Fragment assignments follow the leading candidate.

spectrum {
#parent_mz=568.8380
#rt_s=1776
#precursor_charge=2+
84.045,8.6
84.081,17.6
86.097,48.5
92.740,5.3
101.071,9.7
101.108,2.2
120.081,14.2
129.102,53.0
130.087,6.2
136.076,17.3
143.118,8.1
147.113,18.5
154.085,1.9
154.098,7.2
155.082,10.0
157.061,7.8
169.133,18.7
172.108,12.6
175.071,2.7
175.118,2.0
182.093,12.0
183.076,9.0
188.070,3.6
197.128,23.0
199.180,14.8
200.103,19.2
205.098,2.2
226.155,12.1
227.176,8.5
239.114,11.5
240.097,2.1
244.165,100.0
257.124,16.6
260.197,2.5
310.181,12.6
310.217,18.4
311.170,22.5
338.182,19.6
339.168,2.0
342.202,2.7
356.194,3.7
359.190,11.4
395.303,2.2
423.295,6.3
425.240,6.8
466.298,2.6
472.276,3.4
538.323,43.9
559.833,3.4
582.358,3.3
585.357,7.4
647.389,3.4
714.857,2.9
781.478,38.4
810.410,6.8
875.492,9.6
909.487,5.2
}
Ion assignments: 147.113: y1 +K, 244.165: y2 +P, 359.190: y3 +D, 472.276: y4 +I, 585.357: y5 +L, 781.478: y7 +PV, 200.103: b2 +QA, 257.124: b3 +G, 356.194: b4 +V, 129.102: y1-H2O, 130.087: y1-NH3, 226.155: y2-H2O, 182.093: b2-H2O, 183.076: b2-NH3, 239.114: b3-H2O, 240.097: b3-NH3, 338.182: b4-H2O, 339.168: b4-NH3, 647.389: b7-H2O, 875.492: b9-H2O, 101.071: a1, 172.108: a2, 559.833: p-H2O²⁺, 169.133: internal VP-CO, 197.128: internal VP, 199.180: internal LI-CO, 227.176: internal LI, 342.202: internal LID, 423.295: internal PVLI, 538.323: internal PVLID, 84.045: imm(Q-NH3), 84.081: imm(K-NH3), 86.097: imm(L/I), 101.108: imm(K)
Candidates, best first:
- QAGVPVLIDPK, 0.99
Calculated monoisotopic mass: 1135.6601 Da; Error: +1.2 ppm; Backbone bonds with an ion: 8 of 10; Stretches of unproven order: Q1-A2, P5-V6

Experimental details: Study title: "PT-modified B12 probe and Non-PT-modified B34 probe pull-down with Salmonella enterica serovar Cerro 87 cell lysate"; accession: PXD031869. The sample derives from Salmonella enterica subsp. enterica serovar Cerro. Streptavidin bead pull-down with biotinylated DNA probes, SDS-PAGE, in-gel trypsin digestion, Strata X desalting, nano-LC C18 (44 min gradient), Q Exactive HCD MS/MS, Mascot search. Sample details: strain: Cerro 87; material: cell lysate pull-down; medium: LB; treatment: PT-modified DNA probe B12 pull-down. Digestion: trypsin. Which instrument? Q Exactive.